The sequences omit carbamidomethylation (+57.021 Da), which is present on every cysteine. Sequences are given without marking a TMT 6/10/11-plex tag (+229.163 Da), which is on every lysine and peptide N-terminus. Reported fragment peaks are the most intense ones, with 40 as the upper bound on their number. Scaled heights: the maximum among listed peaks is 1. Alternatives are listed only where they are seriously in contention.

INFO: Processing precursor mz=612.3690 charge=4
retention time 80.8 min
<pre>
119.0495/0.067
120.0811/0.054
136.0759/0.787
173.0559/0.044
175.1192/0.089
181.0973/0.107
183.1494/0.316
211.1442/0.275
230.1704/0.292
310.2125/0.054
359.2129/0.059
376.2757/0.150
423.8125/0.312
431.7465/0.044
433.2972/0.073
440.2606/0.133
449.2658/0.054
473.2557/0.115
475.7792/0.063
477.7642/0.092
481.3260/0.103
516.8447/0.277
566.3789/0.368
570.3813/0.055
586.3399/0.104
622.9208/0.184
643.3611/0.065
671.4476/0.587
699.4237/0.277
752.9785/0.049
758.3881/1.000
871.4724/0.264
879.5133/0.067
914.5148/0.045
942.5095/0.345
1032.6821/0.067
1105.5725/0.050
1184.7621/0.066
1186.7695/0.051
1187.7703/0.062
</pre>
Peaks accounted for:
376.2757 y1 +K
423.8125 y3++ +LK
481.3260 y4++ +D
1032.6821 y5 +A
516.8447 y5++
566.3789 y6++ +V
622.9208 y7++ +L
671.4476 y8++ +P
752.9785 y9++ +Y
359.2129 b1 +E
473.2557 b3 +GG
586.3399 b4 +L
643.3611 b5 +G
758.3881 b6 +D
871.4724 b7 +L
942.5095 b8 +A
1105.5725 b9 +Y
914.5148 a8
173.0559 internal GD
183.1494 internal PL-CO
211.1442 internal PL
310.2125 internal PLV
136.0759 Y immonium
230.1704 intact tag
Plausible peptides:
1) EGGLGDLAYPLVADLKK (prob. 99%)
Modified residues: only the fixed ones
Chemical formula: C104[13C]12H191N22[15N]3O31
Calculated monoisotopic mass: 2445.4451 Da

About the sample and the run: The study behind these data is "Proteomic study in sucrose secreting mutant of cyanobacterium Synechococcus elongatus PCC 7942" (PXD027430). Organism(s): Synechococcus elongatus PCC 7942 = FACHB-805. The sample: strain: PCC 7942. The protease used was trypsin. For these measurements the instrument was Q Exactive HF.